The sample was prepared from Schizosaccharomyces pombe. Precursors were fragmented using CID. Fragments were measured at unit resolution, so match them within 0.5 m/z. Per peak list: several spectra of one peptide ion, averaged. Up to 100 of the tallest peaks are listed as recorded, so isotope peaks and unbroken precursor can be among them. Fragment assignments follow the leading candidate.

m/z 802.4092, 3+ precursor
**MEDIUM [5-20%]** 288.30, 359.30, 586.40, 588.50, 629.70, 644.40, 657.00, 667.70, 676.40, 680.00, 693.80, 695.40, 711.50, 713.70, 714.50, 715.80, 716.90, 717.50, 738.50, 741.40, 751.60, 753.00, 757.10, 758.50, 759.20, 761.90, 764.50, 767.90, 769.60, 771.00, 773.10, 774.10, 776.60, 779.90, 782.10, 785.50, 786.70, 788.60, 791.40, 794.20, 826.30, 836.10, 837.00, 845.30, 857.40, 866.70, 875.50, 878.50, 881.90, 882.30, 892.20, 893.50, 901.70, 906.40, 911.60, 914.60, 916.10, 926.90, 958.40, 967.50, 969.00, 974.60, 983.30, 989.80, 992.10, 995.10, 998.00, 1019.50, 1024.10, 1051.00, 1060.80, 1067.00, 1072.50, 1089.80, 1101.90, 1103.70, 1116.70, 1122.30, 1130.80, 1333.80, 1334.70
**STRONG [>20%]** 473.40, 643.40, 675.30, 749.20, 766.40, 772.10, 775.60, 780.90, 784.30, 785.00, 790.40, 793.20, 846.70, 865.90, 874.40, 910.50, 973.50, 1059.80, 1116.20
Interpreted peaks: 288.30 y2; 359.30 y3; 473.40 y4; 586.40 y5; 643.40 y6; 714.50 y7; 874.40 y8; 973.50 y9; 693.80 y13++; 772.10 y15++; 865.90 y17++; 675.30 b6; 1019.50 b10; 716.90 b14++; 766.40 b15++; 846.70 b16++; 881.90 b17++; 910.50 b18++; 1024.10 b20++; 1059.80 b21++; 1116.20 b22++; 1072.50 b11-H2O or y10; 644.40 y6 13C; 676.40 b6 13C; 875.50 y8 13C; 974.60 y9 13C
Peptide call: IADEFVTSGVANEVVC[+57.0215]AGINAIR
Estimated confidence: secure, 99%
Modified residues: carbamidomethylation on C16
Formula: C103H169N29O35S
Theoretical neutral mass: 2404.2057 Da
Matched intensity: 36%
Stretches of unproven order: I1-V6, T7-S8, G9-V10, A11-V14